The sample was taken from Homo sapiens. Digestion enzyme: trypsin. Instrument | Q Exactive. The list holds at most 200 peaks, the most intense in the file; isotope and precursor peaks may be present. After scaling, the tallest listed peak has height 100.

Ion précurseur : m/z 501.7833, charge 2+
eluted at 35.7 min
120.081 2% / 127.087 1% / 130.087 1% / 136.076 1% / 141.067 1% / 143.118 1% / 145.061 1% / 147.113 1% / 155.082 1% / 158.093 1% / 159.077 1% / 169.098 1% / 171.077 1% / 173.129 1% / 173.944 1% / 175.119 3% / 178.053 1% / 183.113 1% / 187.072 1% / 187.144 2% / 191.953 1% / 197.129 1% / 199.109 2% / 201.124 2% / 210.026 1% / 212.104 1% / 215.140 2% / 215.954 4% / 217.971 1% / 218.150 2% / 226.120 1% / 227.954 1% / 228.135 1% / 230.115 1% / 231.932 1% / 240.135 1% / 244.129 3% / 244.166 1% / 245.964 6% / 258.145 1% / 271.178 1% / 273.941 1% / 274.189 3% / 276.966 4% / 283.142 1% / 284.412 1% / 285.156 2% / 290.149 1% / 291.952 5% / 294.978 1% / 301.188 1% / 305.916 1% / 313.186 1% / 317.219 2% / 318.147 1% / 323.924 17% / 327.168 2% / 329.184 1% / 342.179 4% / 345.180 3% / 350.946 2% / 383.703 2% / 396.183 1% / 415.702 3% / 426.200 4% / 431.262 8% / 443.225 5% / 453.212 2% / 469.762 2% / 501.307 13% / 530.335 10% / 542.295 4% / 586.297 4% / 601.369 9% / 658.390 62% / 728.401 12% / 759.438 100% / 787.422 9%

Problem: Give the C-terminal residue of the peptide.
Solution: K, lysine.

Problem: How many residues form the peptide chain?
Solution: Number of residues: 11.

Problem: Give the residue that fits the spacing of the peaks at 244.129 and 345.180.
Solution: Subtraction gives 101.051, which matches the residue mass of threonine (T) (101.048).

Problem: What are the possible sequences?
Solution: SGVTGAVNVAK
Certainty: very strong
Runners-up: none

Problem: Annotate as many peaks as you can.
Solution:
ion	m/z
y(1)	147.113
y(2)	218.150
y(3)	317.219
y(4)	431.262
y(5)	530.335
y(6)	601.369
y(6) 2+	301.188
y(7)	658.390
y(8)	759.438
b(2)	145.061
b(3)	244.129
b(4)	345.180
y(1)-NH3	130.087
y(2)-NH3	201.124
b(3)-H2O	226.120
b(4)-H2O	327.168
int. TG-H2O	141.067
int. TG	159.077
int. TGA-H2O	212.104
int. GAV	228.135
int. TGA	230.115
int. GVT-H2O	240.135
int. GVT	258.145
int. AVN	285.156
int. VNV	313.186
int. VTGA	329.184
int. GAVN	342.179

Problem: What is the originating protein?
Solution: Perilipin-4 (PLIN4, Q96Q06), residues 933 to 943.

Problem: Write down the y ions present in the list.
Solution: y1, y2, y3, y4, y5, y6, y7 and y8.

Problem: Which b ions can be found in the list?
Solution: b2, b3 and b4.